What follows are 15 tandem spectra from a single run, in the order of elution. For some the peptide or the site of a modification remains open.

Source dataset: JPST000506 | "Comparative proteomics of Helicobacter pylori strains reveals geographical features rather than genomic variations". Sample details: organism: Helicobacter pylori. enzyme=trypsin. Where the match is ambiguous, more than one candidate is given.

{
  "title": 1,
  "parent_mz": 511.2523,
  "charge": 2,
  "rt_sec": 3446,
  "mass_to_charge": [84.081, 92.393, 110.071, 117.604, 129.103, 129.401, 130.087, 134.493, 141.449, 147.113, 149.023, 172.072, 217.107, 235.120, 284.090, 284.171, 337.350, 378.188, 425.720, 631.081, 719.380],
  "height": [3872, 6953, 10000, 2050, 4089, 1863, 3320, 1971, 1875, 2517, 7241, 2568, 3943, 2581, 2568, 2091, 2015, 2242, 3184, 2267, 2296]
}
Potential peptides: unknown

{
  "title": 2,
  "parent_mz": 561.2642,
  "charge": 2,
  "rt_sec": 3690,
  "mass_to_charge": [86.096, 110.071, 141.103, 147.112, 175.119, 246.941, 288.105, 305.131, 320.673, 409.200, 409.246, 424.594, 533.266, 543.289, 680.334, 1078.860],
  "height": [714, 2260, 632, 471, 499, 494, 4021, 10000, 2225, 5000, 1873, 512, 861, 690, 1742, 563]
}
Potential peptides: unknown

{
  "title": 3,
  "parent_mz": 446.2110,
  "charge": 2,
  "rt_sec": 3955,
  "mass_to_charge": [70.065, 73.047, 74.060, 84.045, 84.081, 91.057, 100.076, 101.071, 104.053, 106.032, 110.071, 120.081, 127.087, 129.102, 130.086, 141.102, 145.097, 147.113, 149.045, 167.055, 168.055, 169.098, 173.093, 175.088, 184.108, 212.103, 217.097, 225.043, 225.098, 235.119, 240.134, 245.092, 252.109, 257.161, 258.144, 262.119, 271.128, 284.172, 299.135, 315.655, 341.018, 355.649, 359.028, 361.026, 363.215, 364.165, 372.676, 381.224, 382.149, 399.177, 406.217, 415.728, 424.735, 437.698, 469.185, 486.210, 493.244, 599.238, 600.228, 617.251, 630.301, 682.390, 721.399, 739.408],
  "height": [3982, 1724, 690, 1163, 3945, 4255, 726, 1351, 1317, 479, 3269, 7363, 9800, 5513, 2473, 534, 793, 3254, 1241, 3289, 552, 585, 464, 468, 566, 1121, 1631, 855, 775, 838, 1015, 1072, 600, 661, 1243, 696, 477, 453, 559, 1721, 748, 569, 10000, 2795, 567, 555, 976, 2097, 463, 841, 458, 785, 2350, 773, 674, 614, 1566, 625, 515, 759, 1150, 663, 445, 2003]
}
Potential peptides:
  FNHSMQK (0.99)
Protein: Oxygen-insensitive NADPH nitroreductase (rdxA, Q9ZKP7)
Marked peaks: 84.045 (imm(Q-NH3)), 84.081 (imm(K-NH3)), 101.071 (imm(Q)), 104.053 (imm(M)), 110.071 (imm(H)), 120.081 (imm(F)), 129.102 (y1-H2O), 130.086 (y1-NH3), 147.113 (y1), 245.092 (b2-NH3), 257.161 (y2-H2O), 258.144 (y2-NH3), 262.119 (b2), 315.655 (y5^2+), 364.165 (y6-NH3^2+), 372.676 (y6^2+), 382.149 (b3-NH3), 399.177 (b3), 437.698 (prec-NH3^2+), 469.185 (b4-NH3), 486.210 (b4), 493.244 (y4), 599.238 (b5-H2O), 600.228 (b5-NH3), 617.251 (b5), 630.301 (y5)

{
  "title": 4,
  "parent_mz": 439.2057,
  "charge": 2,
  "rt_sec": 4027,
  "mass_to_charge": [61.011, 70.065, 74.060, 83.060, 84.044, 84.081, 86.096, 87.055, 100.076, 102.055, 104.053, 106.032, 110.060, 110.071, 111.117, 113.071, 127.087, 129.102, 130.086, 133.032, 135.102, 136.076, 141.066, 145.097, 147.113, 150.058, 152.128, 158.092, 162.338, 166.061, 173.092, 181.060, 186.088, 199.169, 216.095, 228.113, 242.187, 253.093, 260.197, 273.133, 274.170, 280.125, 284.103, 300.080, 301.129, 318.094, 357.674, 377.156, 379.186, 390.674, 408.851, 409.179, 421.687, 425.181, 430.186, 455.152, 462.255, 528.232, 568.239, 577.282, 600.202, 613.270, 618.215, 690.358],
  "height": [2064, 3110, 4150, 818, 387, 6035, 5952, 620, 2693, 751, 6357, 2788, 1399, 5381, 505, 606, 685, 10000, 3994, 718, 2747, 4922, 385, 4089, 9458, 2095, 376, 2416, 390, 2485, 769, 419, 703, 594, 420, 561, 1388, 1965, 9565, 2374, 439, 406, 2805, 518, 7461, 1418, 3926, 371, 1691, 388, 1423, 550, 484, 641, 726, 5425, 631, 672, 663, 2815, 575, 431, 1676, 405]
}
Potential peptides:
  YHDSDLK (0.98)
Marked peaks: 84.081 (imm(K-NH3)), 86.096 (imm(L/I)), 110.071 (imm(H)), 129.102 (y1-H2O), 130.086 (y1-NH3), 136.076 (imm(Y)), 147.113 (y1), 242.187 (y2-H2O), 253.093 (int. HD), 260.197 (y2), 273.133 (a2), 300.080 (int. DSD-H2O), 301.129 (b2), 318.094 (int. DSD), 357.674 (y6^2+), 455.152 (int. HDSD), 462.255 (y4), 577.282 (y5), 600.202 (b5-H2O), 618.215 (b5)

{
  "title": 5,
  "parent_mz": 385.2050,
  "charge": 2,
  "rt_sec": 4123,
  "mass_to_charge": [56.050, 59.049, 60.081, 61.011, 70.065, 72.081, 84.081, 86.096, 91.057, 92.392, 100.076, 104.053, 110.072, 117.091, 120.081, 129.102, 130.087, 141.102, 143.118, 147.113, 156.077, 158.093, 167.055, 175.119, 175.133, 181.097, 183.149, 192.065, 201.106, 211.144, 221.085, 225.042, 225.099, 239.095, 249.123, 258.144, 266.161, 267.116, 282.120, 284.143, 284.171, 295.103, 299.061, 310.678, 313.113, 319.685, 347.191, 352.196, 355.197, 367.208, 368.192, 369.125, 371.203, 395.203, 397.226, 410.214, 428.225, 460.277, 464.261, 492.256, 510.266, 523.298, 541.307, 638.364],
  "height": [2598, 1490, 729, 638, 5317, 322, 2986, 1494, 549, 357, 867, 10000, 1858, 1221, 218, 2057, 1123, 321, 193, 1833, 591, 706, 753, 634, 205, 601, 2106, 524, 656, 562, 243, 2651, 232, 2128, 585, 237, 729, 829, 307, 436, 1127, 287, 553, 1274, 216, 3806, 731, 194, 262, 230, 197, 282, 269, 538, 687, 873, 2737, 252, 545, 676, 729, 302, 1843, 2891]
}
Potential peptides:
  MPLGSHK (0.99)
Protein: Phosphogluconate dehydratase (edd, P56111)
Marked peaks: 70.065 (imm(P)), 84.081 (imm(K-NH3)), 86.096 (imm(L/I)), 104.053 (imm(M)), 110.072 (imm(H)), 129.102 (y1-H2O), 130.087 (y1-NH3), 147.113 (y1), 183.149 (int. PL-CO), 201.106 (a2), 211.144 (int. PL), 225.099 (int. SH), 258.144 (int. LGS), 266.161 (y2-H2O), 282.120 (int. GSH), 284.171 (y2), 310.678 (y6-H2O^2+), 319.685 (y6^2+), 355.197 (int. PLGS), 371.203 (y3), 395.203 (int. LGSH), 410.214 (y4-H2O), 428.225 (y4), 492.256 (int. PLGSH), 523.298 (y5-H2O), 541.307 (y5), 638.364 (y6)

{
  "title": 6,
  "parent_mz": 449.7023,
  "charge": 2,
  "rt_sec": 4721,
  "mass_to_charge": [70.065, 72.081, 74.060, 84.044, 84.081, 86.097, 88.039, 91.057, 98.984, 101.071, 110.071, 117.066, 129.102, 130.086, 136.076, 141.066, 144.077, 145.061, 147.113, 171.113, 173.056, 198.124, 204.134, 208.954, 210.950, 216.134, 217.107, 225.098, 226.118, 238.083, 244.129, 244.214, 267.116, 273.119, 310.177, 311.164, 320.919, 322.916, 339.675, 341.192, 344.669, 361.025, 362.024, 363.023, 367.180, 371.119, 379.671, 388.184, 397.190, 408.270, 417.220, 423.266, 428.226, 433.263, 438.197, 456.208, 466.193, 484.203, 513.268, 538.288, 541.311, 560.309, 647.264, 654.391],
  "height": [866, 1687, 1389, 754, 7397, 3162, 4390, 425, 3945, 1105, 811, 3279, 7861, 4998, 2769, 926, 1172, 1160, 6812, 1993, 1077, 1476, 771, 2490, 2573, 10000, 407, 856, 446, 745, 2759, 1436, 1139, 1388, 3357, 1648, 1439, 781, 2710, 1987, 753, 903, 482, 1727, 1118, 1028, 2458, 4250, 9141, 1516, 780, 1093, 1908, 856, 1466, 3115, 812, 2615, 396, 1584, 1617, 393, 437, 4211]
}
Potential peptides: not identified

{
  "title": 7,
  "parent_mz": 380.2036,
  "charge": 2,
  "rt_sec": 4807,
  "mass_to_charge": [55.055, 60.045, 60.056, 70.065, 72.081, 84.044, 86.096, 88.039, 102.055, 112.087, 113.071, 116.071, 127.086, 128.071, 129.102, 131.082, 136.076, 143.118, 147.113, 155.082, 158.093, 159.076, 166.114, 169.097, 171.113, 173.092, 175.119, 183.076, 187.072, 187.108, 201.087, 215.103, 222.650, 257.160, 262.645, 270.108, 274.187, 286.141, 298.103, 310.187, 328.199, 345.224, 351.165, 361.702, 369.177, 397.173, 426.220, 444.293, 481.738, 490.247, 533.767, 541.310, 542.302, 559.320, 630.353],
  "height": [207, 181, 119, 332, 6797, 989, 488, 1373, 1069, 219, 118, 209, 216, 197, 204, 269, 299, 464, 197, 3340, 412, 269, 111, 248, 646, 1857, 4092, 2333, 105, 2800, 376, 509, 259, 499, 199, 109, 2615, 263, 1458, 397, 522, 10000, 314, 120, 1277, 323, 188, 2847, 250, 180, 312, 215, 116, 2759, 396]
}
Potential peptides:
  EADVAVR (0.99)
Protein: Phosphoenolpyruvate synthase (ppsA, P56070)
Marked peaks: 72.081 (imm(V)), 84.044 (imm(E-H2O)), 88.039 (imm(D)), 102.055 (a1), 112.087 (imm(R-NH3)), 143.118 (int. VA-CO), 158.093 (y1-NH3), 159.076 (int. AD-CO), 171.113 (int. VA), 173.092 (a2), 175.119 (y1), 183.076 (b2-H2O), 187.072 (int. AD), 187.108 (int. DV-CO), 201.087 (b2), 215.103 (int. DV), 222.650 (y4^2+), 257.160 (y2-NH3), 274.187 (y2), 286.141 (int. ADV), 298.103 (b3-H2O), 328.199 (y3-NH3), 345.224 (y3), 397.173 (b4-H2O), 444.293 (y4), 541.310 (y5-H2O), 559.320 (y5), 630.353 (y6)

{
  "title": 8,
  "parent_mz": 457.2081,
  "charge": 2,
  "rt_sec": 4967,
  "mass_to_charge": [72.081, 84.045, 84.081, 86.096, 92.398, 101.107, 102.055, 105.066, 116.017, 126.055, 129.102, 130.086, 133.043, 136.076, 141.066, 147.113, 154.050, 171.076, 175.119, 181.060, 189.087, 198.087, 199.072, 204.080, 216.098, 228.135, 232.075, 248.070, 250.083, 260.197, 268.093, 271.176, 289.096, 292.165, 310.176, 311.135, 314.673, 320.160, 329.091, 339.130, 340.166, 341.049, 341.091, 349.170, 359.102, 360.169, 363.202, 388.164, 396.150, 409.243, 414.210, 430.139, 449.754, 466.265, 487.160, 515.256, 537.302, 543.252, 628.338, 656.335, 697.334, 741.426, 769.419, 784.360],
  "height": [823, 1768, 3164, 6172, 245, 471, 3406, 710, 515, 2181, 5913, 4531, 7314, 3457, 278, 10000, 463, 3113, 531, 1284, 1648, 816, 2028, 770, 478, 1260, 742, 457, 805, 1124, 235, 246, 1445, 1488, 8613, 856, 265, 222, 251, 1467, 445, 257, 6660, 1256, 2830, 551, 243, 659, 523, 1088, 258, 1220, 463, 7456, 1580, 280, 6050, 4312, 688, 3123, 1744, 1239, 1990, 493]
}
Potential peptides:
  ESC[Carbamidomethyl]AGVYK (0.99)
Marked peaks: 72.081 (imm(V)), 84.045 (imm(E-H2O)), 84.081 (imm(K-NH3)), 101.107 (imm(K)), 102.055 (a1), 129.102 (y1-H2O), 130.086 (y1-NH3), 133.043 (imm(C(cam))), 136.076 (imm(Y)), 147.113 (y1), 189.087 (a2), 199.072 (b2-H2O), 204.080 (int. C[Carbamidomethyl]A-CO), 228.135 (int. AGV), 232.075 (int. C[Carbamidomethyl]A), 248.070 (int. SC[Carbamidomethyl]), 289.096 (int. C[Carbamidomethyl]AG), 292.165 (y2-H2O), 310.176 (y2), 320.160 (int. GVY), 349.170 (y6^2+), 359.102 (b3-H2O), 388.164 (int. C[Carbamidomethyl]AGV), 409.243 (y3), 430.139 (b4-H2O), 466.265 (y4), 487.160 (b5-H2O), 537.302 (y5), 697.334 (y6), 784.360 (y7)

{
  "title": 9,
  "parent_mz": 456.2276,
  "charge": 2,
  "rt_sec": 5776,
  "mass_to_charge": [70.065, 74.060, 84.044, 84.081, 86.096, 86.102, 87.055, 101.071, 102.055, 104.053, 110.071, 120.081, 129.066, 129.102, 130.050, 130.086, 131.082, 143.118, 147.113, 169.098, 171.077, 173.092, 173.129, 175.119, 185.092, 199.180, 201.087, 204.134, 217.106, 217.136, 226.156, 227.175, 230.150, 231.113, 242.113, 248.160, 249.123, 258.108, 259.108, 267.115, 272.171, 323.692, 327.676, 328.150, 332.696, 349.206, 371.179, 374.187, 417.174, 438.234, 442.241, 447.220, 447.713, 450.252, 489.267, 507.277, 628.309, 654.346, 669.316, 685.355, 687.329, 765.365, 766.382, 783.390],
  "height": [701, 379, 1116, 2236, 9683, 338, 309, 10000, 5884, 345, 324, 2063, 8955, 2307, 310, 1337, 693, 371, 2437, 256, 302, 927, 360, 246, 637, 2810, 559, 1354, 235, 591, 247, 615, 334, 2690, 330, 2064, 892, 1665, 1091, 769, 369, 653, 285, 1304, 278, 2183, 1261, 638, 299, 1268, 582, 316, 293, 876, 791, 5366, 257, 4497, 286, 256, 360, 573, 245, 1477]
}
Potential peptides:
  GAEFGTTTK (0.99)
Protein: Adenylosuccinate synthetase (purA, P56137)
Marked peaks: 74.060 (imm(T)), 84.044 (imm(E-H2O)), 84.081 (imm(K-NH3)), 101.071 (a2), 102.055 (imm(E)), 120.081 (imm(F)), 129.066 (b2), 129.102 (y1-H2O), 130.086 (y1-NH3), 147.113 (y1), 173.092 (int. AE-CO), 201.087 (int. AE), 230.150 (y2-H2O), 248.160 (y2), 258.108 (b3), 327.676 (y6^2+), 349.206 (y3), 447.220 (prec-H2O^2+), 447.713 (prec-NH3^2+), 450.252 (y4), 489.267 (y5-H2O), 507.277 (y5), 654.346 (y6), 783.390 (y7)

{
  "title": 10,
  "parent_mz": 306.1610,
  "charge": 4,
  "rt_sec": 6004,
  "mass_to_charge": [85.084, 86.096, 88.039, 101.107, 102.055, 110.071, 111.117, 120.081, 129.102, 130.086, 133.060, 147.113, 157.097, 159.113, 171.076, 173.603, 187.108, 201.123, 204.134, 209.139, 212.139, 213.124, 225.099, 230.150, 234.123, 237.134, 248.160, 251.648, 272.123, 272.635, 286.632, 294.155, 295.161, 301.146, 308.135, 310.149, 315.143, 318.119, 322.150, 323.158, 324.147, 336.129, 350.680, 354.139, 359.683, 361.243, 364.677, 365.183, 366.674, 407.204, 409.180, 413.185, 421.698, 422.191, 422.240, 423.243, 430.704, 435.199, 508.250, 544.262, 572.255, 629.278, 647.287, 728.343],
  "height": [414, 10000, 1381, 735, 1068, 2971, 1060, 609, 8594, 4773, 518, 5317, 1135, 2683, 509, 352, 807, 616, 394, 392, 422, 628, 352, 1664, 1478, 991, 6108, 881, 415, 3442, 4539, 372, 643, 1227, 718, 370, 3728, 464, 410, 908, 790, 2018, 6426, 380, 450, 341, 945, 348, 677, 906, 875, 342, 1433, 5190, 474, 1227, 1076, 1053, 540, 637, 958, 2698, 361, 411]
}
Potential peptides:
  ESHVHGVDITK (0.99)
Protein: Inosine-5'-monophosphate dehydrogenase (guaB, P56088)
Marked peaks: 86.096 (imm(L/I)), 88.039 (imm(D)), 101.107 (imm(K)), 102.055 (a1), 110.071 (imm(H)), 129.102 (y1-H2O), 130.086 (y1-NH3), 147.113 (y1), 157.097 (int. GV), 209.139 (int. HV-CO), 225.099 (int. SH), 230.150 (y2-H2O), 237.134 (int. HV), 248.160 (y2), 272.123 (int. GVD), 286.632 (b5-H2O^2+), 294.155 (int. VHG), 315.143 (b6-H2O^2+), 324.147 (b6^2+), 336.129 (b3-H2O), 354.139 (b3), 361.243 (y3), 364.677 (b7-H2O^2+), 409.180 (int. HGVD), 422.191 (b8-H2O^2+), 435.199 (b4-H2O), 572.255 (b5-H2O), 629.278 (b6-H2O), 647.287 (b6), 728.343 (b7-H2O)

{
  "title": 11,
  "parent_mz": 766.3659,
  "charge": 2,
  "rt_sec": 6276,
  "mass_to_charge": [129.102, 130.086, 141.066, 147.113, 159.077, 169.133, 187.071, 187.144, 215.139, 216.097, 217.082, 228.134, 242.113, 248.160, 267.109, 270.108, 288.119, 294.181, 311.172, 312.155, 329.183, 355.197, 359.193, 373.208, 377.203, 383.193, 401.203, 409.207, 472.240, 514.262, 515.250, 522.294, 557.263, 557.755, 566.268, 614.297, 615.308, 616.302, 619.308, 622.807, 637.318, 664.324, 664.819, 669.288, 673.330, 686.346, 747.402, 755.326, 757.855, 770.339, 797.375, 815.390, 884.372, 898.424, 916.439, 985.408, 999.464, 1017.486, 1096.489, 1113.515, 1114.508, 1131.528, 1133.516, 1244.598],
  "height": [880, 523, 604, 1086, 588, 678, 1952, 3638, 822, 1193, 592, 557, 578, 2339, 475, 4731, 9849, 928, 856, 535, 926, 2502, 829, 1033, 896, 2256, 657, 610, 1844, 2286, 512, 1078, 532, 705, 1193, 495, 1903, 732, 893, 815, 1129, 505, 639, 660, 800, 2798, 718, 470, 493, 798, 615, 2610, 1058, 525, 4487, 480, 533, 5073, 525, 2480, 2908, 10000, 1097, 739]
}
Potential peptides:
  ADTINTTEATHETK (0.99)
Marked peaks: 129.102 (y1-H2O), 130.086 (y1-NH3), 147.113 (y1), 159.077 (a2), 187.071 (b2), 187.144 (int. TI-CO), 215.139 (int. TI), 216.097 (int. NT), 217.082 (int. DT), 228.134 (int. IN), 248.160 (y2), 267.109 (int. HE), 270.108 (b3-H2O), 288.119 (b3), 311.172 (int. TIN-H2O), 329.183 (int. TIN), 359.193 (y3-H2O), 373.208 (a4), 377.203 (y3), 383.193 (b4-H2O), 401.203 (b4), 514.262 (y4), 515.250 (b5), 557.263 (y10-H2O^2+), 557.755 (y10-NH3^2+), 566.268 (y10^2+), 614.297 (y11-NH3^2+), 615.308 (y5), 622.807 (y11^2+), 664.324 (y12-H2O^2+), 664.819 (y12-NH3^2+), 673.330 (y12^2+), 686.346 (y6), 757.855 (prec-NH3^2+), 797.375 (y7-H2O), 815.390 (y7), 898.424 (y8-H2O), 916.439 (y8), 1017.486 (y9), 1113.515 (y10-H2O), 1114.508 (y10-NH3), 1131.528 (y10)

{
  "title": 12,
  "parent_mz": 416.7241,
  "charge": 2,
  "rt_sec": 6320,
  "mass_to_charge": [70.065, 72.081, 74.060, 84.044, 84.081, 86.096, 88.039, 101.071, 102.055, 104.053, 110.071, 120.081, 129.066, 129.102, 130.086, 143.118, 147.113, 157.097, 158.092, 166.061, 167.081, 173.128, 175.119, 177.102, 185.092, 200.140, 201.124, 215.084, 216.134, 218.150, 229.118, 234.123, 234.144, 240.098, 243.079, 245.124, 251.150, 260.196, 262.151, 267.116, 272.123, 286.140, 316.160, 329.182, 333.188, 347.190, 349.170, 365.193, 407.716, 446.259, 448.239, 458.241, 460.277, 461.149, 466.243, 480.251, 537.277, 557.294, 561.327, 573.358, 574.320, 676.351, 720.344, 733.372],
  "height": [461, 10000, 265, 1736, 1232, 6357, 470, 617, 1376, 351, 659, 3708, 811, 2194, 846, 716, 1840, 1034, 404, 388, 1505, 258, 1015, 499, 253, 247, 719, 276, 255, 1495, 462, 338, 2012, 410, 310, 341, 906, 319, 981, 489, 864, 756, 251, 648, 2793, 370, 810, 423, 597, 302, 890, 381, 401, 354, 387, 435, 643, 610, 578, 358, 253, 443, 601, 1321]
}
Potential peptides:
  VGDIVDSK (0.99)
Protein: Outer membrane protein assembly factor BamA (bamA, O25369)
Marked peaks: 72.081 (imm(V)), 84.081 (imm(K-NH3)), 86.096 (imm(L/I)), 88.039 (imm(D)), 129.102 (a2), 130.086 (y1-NH3), 147.113 (y1), 157.097 (b2), 201.124 (int. DI-CO), 216.134 (y2-H2O), 229.118 (int. DI), 234.144 (y2), 272.123 (b3), 286.140 (int. GDI), 349.170 (y3), 407.716 (prec-H2O^2+), 448.239 (y4), 561.327 (y5), 676.351 (y6), 733.372 (y7)
Likely co-fragmented peptide: IHNTEDGFASR (3+), giving 175.119 (y1), 251.150 (b2), 262.151 (y2), 333.188 (y3), 365.193 (b3), 466.243 (b4), 537.277 (y5)

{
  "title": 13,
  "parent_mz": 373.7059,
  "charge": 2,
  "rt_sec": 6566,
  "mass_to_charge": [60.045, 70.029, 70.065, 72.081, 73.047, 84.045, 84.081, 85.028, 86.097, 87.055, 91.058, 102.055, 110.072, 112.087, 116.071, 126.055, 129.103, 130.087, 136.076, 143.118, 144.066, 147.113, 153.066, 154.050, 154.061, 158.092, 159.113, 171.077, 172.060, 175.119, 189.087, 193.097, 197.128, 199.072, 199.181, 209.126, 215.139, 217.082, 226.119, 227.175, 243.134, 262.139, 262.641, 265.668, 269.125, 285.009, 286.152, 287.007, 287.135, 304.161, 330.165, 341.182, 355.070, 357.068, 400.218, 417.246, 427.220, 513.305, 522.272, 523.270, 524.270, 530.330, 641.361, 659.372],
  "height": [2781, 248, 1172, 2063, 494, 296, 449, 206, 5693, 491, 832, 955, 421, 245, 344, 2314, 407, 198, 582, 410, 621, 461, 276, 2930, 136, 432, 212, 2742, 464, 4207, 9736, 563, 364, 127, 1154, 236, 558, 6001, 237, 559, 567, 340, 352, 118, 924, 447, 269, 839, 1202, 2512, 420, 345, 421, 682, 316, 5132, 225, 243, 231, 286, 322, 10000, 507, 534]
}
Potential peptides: no reliable match

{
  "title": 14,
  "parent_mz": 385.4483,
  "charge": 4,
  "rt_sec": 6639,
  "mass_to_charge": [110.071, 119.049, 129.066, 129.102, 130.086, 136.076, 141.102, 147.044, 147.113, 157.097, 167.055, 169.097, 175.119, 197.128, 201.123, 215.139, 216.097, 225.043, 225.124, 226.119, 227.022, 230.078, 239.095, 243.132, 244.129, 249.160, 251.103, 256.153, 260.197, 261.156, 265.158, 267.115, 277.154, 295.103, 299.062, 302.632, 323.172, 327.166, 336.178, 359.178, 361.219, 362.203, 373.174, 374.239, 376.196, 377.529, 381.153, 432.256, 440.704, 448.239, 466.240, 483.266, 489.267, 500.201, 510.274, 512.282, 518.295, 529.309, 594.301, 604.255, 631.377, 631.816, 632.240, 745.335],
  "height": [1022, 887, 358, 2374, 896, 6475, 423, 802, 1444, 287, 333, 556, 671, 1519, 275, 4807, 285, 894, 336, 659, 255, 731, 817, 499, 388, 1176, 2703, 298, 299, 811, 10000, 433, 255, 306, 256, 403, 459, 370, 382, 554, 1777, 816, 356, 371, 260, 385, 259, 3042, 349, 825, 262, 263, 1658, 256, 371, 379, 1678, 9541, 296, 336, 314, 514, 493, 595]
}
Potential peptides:
  YIDQHNHIGVTNK (0.99)
Marked peaks: 110.071 (imm(H)), 129.102 (y1-H2O), 130.086 (y1-NH3), 136.076 (imm(Y)), 147.113 (y1), 244.129 (y2-NH3), 249.160 (a2), 261.156 (y2), 277.154 (b2), 362.203 (y3), 381.153 (int. DQH), 510.274 (y9^2+), 518.295 (y5), 631.377 (y6), 631.816 (y11^2+)

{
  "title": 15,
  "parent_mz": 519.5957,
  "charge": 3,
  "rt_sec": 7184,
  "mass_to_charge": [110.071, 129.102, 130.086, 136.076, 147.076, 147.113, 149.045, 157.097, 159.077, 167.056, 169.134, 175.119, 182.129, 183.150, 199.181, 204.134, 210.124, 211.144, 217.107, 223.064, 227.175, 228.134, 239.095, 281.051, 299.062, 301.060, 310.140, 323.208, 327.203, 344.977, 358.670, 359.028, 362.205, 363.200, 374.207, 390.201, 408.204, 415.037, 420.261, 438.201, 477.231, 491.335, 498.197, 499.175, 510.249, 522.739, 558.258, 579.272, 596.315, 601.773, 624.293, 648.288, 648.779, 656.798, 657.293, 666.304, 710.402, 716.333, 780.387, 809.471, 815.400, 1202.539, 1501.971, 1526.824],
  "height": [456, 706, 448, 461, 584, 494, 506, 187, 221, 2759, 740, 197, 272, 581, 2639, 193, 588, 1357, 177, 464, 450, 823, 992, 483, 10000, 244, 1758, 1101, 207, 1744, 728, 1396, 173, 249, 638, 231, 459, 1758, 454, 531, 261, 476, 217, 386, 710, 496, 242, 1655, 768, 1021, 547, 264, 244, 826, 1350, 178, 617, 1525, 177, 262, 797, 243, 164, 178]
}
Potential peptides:
  LIQSANDVHSETSR (0.99)
Marked peaks: 110.071 (imm(H)), 175.119 (y1), 199.181 (a2), 227.175 (b2), 358.670 (y6^2+), 363.200 (y3), 408.204 (y7^2+), 522.739 (y9^2+), 558.258 (y10^2+), 579.272 (y5), 601.773 (y11^2+), 656.798 (y12-H2O^2+), 657.293 (y12-NH3^2+), 716.333 (y6), 815.400 (y7), 1202.539 (y11)
Likely co-fragmented peptide: GAVVLPHGTGK (2+), giving 147.113 (y1), 204.134 (y2), 228.134 (b3), 327.203 (b4), 362.205 (y4), 596.315 (y6)